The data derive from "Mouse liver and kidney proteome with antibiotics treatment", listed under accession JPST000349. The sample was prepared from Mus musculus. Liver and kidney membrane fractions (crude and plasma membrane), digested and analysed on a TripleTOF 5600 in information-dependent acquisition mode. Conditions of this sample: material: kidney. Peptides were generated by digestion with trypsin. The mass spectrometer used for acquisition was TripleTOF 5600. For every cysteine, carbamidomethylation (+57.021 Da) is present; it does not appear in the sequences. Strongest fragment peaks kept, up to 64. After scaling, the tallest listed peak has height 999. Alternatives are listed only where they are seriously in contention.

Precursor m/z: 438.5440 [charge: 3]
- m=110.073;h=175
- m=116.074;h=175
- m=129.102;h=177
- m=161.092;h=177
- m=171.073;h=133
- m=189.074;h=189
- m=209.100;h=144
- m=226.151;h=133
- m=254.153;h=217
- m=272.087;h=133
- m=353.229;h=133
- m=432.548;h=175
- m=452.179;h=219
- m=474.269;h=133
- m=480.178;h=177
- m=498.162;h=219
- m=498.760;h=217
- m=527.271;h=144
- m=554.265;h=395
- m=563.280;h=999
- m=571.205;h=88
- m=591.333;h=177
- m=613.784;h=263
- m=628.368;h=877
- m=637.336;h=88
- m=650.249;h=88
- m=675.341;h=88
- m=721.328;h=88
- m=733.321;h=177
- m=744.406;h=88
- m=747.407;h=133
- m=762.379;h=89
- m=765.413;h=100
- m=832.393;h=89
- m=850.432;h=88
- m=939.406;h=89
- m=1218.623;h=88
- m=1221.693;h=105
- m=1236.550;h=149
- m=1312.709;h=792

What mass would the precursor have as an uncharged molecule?
A neutral mass of 1312.610 Da follows from (m/z − 1.00728) × 3.

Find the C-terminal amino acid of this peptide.
Lysine, symbol K.

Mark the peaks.
110.073 -> H immonium, 129.102 -> y1-H2O, 161.092 -> a2, 171.073 -> b2-H2O, 254.153 -> int. PGV, 432.548 -> parent-H2O³⁺, 498.760 -> y9²⁺, 554.265 -> y10-H2O²⁺, 563.280 -> y10²⁺, 613.784 -> y11²⁺, 628.368 -> y6, 747.407 -> y7-H2O, 765.413 -> y7, 939.406 -> b9

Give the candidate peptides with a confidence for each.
{"STECAHPGVVEK": "99%"}

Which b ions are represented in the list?
b9.